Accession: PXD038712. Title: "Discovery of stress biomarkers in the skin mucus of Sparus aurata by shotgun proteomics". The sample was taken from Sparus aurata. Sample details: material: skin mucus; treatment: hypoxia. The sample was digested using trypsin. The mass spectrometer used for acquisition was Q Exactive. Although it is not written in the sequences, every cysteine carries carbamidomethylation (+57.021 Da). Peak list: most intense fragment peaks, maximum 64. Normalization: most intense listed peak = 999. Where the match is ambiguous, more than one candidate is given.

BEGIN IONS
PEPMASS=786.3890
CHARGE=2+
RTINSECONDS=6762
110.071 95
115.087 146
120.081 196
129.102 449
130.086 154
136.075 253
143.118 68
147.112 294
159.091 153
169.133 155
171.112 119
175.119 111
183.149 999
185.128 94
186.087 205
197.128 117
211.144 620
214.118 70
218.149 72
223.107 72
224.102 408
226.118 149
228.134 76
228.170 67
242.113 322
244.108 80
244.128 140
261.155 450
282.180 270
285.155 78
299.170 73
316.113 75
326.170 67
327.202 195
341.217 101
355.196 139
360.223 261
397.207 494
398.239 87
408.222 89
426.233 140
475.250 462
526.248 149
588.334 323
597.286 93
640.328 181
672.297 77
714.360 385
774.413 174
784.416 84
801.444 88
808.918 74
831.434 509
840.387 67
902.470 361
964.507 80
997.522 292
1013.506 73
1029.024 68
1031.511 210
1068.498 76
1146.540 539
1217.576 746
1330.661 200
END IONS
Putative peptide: GSPLADEAGWLDVNK
Assignment confidence: firm, 99%
Mods: none | Calculated mass: 1570.7627 Da | Mass error: +0.5 ppm | Matched intensity: 76% | Taxon: Sparus aurata | Measured neutral mass: 1570.763 Da | Stretches of unproven order: G1-S2
Peaks accounted for:
y(1)-H2O 129.102
y(1)-NH3 130.086
y(1) 147.112
immonium W 159.091
int. PL-CO 183.149
int. LA 185.128
int. PL 211.144
a(3) 214.118
b(3)-H2O 224.102
b(3) 242.113
int. GW 244.108
y(2)-NH3 244.128
y(2) 261.155
int. PLA 282.180
int. ADE 316.113
a(4) 327.202
b(4) 355.196
y(3) 360.223
int. PLAD 397.207
a(5) 398.239
b(5)-H2O 408.222
b(5) 426.233
y(4) 475.250
int. PLADE 526.248
y(5) 588.334
int. PLADEA 597.286
y(13)²⁺ 714.360
y(6) 774.413
y(7) 831.434
y(8) 902.470
y(9)-H2O 1013.506
y(9) 1031.511
y(10) 1146.540
y(11) 1217.576
y(12) 1330.661